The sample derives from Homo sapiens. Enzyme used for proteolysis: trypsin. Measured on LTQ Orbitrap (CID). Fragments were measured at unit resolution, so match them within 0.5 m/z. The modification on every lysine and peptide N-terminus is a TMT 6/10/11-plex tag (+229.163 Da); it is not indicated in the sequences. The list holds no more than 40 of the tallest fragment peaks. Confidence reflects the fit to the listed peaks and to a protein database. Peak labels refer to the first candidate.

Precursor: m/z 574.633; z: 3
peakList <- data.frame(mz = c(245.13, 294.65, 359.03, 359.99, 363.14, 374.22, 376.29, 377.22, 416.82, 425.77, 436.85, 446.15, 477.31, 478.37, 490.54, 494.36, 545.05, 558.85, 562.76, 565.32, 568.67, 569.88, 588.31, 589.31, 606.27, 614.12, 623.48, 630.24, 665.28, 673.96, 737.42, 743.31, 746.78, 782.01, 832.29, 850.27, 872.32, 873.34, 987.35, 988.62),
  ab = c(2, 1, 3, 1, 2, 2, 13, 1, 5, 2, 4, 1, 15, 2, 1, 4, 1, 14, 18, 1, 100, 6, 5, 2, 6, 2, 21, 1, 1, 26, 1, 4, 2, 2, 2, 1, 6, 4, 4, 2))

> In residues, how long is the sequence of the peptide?
Number of residues: 11.

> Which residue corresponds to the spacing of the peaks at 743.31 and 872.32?
The gap comes to 129.01. The residue that fits is glutamate (E), residue mass 129.04.

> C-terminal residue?
Lysine, symbol K.

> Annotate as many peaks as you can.
b(1)+ 359.03; y(1)+ 376.29; y(1)+ isotope 377.22; y(5)-H2O++ 416.82; y(5)++ 425.77; b(6)++ 436.85; y(2)+ 477.31; y(2)+ isotope 478.37; b(7)++ 494.36; b(8)++ 558.85; prec-H2O+++ 568.67; y(3)-H2O+ 588.31; y(3)-H2O+ isotope 589.31; y(3)+ 606.27; b(9)-H2O++ 614.12; b(9)++ 623.48; b(10)++ 673.96; b(5)+ 743.31; y(5)-H2O+ 832.29; b(6)+ 872.32; b(6)+ isotope 873.34; b(7)+ 987.35

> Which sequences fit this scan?
ESPSLEDEETK
Certainty: secure

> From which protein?
Remodeling and spacing factor 1 (RSF1, Q96T23), residues 226 to 236.